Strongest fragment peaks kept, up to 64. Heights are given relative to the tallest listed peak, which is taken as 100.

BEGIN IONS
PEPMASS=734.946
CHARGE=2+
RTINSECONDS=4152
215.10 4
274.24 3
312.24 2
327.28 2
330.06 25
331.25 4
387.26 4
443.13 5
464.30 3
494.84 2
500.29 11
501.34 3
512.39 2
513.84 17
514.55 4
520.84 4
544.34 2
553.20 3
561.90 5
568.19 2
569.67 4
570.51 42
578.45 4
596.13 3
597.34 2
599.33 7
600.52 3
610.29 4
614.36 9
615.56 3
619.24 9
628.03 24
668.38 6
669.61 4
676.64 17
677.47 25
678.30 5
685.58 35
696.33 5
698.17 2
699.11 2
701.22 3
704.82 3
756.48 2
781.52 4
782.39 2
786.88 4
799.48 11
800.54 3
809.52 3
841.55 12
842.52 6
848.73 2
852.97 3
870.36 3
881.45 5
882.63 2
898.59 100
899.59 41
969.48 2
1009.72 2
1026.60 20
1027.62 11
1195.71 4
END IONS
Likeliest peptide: DVDLKGKNVLIRV
Confidence: confident, 99%
PTMs: none; Chemical formula: C65H117N19O19; Matched intensity: 69%; From protein: Phosphoglycerate kinase (pgk1, O60101); Species: Schizosaccharomyces pombe; Measured neutral mass: 1467.877 Da
What each peak is:
b2: 215.10
y2: 274.24
b3: 330.06
y3: 387.26
b4: 443.13
y4: 500.29
y4 iso1: 501.34
y9^2: 513.84
b5-H2O: 553.20
y10^2: 570.51
y5: 599.33
y5 iso1: 600.52
b6-H2O: 610.29
y11^2: 628.03
y12^2: 677.47
y6-NH3: 696.33
b7: 756.48
y7: 841.55
y7 iso1: 842.52
b8: 870.36
y8-NH3: 881.45
y8-NH3 iso1: 882.63
y8: 898.59
y8 iso1: 899.59
b9: 969.48
y9: 1026.60
y9 iso1: 1027.62
b11: 1195.71

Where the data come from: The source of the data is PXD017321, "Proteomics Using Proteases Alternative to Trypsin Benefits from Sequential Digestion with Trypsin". Sample from Schizosaccharomyces pombe OY26. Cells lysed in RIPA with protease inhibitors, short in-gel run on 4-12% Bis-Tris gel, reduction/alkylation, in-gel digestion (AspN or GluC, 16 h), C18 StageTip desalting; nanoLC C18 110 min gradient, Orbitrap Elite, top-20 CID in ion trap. Sample details: strain: oy26; material: whole cell lysate; extract: in-gel digest with AspN. Enzyme: Asp-N. MS2 spectra: CID, acquired on LTQ Orbitrap Elite. Expect fragment mass errors of up to 0.5 m/z.